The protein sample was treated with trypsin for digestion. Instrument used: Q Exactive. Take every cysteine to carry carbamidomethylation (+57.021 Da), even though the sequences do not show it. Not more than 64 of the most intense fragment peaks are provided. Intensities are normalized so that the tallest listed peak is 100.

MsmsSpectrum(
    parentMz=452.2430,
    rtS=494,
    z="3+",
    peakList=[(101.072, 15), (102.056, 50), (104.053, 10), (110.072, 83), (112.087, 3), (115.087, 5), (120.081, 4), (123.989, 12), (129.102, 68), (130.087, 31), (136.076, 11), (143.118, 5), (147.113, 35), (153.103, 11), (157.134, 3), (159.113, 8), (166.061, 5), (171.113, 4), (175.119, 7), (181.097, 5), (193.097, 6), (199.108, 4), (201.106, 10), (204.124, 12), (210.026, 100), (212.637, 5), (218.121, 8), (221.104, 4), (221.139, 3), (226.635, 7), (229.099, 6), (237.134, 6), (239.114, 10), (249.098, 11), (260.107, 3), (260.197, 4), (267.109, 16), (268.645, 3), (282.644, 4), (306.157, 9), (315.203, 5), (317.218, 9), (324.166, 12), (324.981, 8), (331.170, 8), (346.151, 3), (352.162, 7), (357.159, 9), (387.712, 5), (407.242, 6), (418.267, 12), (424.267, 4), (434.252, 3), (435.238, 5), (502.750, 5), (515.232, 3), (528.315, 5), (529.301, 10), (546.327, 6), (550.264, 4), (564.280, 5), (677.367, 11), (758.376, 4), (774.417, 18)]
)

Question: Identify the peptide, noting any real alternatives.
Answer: KSVHEPMQTGLK [firm]

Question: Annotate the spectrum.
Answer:
* 147.113 = y1
* 260.197 = y2
* 317.218 = y3
* 159.113 = y3(2+)
* 418.267 = y4
* 546.327 = y5
* 677.367 = y6
* 774.417 = y7
* 387.712 = y7(2+)
* 315.203 = b3
* 226.635 = b4(2+)
* 129.102 = y1-H2O
* 130.087 = y1-NH3
* 528.315 = y5-H2O
* 529.301 = y5-NH3
* 199.108 = b2-NH3
* 434.252 = b4-H2O
* 435.238 = b4-NH3
* 218.121 = b4-NH3(2+)
* 564.280 = b5-NH3
* 282.644 = b5-NH3(2+)
* 331.170 = b6-NH3(2+)
* 306.157 = internal SVH-H2O
* 324.166 = internal SVH
* 357.159 = internal PMQ
* 515.232 = internal PMQTG
* 101.072 = imm. Q
* 102.056 = imm. E
* 104.053 = imm. M
* 110.072 = imm. H